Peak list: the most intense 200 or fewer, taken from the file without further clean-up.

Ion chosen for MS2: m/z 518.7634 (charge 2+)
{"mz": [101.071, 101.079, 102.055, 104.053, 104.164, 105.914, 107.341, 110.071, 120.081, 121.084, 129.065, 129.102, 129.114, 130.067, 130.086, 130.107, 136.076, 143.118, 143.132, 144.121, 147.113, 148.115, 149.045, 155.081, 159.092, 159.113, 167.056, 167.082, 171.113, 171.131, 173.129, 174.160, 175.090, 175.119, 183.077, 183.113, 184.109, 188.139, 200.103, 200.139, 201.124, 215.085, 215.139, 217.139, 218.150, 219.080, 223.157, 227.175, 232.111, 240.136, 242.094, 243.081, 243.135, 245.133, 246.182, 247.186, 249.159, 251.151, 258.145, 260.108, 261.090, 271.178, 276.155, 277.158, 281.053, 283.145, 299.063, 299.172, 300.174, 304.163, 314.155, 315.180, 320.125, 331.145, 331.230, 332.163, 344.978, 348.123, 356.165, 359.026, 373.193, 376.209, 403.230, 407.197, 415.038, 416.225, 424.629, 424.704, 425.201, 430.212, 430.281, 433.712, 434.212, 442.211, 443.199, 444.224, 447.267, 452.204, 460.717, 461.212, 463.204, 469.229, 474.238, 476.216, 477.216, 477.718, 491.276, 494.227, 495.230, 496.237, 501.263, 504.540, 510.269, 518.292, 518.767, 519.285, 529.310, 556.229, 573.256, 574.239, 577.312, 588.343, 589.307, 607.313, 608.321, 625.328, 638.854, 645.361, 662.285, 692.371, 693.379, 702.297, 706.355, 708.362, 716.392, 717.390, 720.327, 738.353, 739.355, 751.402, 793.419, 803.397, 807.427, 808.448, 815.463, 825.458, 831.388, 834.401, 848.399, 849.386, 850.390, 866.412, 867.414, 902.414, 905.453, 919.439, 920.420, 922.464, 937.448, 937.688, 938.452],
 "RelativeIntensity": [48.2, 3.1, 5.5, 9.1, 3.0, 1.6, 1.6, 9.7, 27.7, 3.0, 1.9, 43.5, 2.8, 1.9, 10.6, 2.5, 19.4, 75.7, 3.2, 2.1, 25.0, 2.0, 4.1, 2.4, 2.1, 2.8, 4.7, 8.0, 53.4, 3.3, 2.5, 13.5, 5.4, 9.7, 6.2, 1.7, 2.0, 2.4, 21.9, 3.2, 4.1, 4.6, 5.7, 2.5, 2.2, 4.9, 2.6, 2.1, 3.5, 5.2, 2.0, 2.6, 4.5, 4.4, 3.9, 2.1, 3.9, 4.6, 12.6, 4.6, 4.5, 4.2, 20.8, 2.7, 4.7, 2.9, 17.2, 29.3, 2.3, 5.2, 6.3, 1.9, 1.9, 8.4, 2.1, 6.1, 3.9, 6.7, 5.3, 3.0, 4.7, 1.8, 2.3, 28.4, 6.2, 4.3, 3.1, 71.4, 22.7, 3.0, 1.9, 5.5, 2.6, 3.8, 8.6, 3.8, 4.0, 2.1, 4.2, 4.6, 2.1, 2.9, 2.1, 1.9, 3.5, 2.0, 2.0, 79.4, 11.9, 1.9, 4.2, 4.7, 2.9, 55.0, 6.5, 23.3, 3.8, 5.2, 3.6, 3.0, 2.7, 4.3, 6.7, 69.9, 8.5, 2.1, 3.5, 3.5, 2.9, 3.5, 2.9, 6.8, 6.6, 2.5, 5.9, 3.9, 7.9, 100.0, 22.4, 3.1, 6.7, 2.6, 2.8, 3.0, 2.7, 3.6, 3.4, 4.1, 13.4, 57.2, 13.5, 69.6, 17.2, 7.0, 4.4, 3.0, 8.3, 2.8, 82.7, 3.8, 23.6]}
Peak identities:
147.113: y1 +K
276.155: y2 +E
407.197: y3 +M
494.227: y4 +S
607.313: y5 +L
304.163: y5(2+)
738.353: y6 +M
866.412: y7 +Q
433.712: y7(2+)
937.448: y8 +A
469.229: y8(2+)
171.113: b2 +VA
299.172: b3 +Q
430.212: b4 +M
129.102: y1-H2O
130.086: y1-NH3
258.145: y2-H2O
476.216: y4-H2O
589.307: y5-H2O
848.399: y7-H2O
849.386: y7-NH3
424.704: y7-H2O(2+)
919.439: y8-H2O
920.420: y8-NH3
460.717: y8-NH3(2+)
143.118: a2
271.178: a3
173.129: int(LS-CO)
183.113: int(LS-H2O)
200.103: int(AQ)
201.124: int(LS)
217.139: int(ML-CO)
219.080: int(SM)
232.111: int(QM-CO)
243.081: int(ME-H2O)
245.133: int(ML)
260.108: int(QM)
261.090: int(ME)
314.155: int(MLS-H2O)
331.145: int(AQM)
332.163: int(MLS)
348.123: int(SME)
373.193: int(QML)
463.204: int(MLSM)
101.071: immonium Q
102.055: immonium E
104.053: immonium M
144.121: a2 13C
148.115: y1 13C
277.158: y2 13C
300.174: b3 13C
434.212: y7(2+) 13C
495.230: y4 13C
496.237: y4 13C2
608.321: y5 13C
739.355: y6 13C
850.390: y7-NH3 13C
867.414: y7 13C
938.452: y8 13C
Peptide: VAQMLSMEK
Match confidence: confident
Modified residues: none
Chemical formula: C43H77N11O14S2
Calculated mass: 1035.5093 Da
Explained intensity: 68%
Backbone bonds with an ion: 8 of 8
From protein: ABC-1 domain-containing protein (Celly_3162, F0RE24)
Organism: Cellulophaga lytica
Neutral mass: 1035.512 Da

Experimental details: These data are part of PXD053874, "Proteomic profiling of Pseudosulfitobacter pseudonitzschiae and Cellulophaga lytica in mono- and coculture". Species in the dataset: Cellulophaga lytica and Pseudosulfitobacter pseudonitzschiae. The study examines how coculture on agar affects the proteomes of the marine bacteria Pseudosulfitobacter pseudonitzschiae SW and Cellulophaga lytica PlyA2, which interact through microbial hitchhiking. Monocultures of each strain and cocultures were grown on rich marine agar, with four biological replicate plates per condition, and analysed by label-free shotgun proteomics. The sample: material: cells from agar colonies; medium: RMAR agar (1.2% agar). Protease for the digest: trypsin. Measured on Orbitrap Exploris 480 (HCD).